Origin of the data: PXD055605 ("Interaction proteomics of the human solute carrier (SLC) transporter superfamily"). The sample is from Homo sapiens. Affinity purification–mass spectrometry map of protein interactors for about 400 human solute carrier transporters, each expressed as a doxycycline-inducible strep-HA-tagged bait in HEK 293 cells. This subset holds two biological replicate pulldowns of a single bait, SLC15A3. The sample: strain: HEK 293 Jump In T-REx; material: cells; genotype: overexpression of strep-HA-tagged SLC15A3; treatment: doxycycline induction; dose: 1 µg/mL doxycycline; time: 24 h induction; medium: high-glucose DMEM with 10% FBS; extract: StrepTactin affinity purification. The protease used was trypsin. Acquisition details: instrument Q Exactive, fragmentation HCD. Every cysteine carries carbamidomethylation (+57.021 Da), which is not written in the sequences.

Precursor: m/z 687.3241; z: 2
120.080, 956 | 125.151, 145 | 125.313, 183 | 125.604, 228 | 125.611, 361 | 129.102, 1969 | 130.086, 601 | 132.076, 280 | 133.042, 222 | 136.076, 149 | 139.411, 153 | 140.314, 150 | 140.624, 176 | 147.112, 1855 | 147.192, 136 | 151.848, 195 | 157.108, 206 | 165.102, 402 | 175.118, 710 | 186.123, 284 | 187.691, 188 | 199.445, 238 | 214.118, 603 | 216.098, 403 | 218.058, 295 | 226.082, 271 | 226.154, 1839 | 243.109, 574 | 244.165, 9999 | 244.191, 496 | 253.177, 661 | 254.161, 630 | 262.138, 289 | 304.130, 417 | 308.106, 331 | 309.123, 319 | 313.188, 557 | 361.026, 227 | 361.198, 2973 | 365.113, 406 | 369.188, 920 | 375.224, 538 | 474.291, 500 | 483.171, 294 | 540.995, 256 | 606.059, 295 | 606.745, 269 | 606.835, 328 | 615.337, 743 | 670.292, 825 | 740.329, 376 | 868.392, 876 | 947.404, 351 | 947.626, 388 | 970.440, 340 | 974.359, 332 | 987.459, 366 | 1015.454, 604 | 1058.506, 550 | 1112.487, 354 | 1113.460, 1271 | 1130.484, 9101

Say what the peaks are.
mz,ion
147.112,y1
244.165,y2
254.161,b2
369.188,b3
740.329,b6
868.392,b8
1015.454,b9
1130.484,b10
129.102,y1-H2O
130.086,y1-NH3
226.154,y2-H2O
987.459,y9-H2O
1113.460,b10-NH3
243.109,NQ internal
120.080,F immonium

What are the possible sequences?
{"RPDNQEGAFDPK": "near certain"}

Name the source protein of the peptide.
RING finger protein 145 (RNF145, Q96MT1), residues 636 to 647.